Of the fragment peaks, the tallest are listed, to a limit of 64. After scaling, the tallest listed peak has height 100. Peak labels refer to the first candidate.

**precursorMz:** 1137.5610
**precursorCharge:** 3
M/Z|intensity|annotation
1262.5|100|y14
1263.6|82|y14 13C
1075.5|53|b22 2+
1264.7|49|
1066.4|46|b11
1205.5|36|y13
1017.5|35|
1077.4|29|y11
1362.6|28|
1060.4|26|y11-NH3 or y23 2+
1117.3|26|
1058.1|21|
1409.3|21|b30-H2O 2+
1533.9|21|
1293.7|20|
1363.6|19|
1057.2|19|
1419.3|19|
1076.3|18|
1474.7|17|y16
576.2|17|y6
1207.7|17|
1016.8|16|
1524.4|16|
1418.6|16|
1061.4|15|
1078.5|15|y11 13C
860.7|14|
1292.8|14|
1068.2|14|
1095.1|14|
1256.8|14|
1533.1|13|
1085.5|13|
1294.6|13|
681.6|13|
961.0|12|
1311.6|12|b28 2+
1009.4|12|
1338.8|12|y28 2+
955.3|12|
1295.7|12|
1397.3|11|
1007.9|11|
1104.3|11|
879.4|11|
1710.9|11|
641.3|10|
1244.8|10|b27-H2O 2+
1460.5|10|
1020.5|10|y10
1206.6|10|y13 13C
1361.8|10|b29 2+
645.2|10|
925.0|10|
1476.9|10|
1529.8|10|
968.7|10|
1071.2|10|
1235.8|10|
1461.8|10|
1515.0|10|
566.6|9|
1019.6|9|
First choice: TVLHGLGGDDTLIGGSTNDILVGGAGDDTLTGADGR
Match confidence: fairly confident, 90%
Modified residues: none
Formula: C141H232N42O56
Monoisotopic mass: 3409.6597 Da
Observed mass: 3409.661 Da

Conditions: Species in the dataset: Bathymodiolus thermophilus and Bathymodiolus azoricus. Sample details: material: gill tissue. The peptides come from proteins digested with trypsin. Fragment tolerance: 0.5 m/z.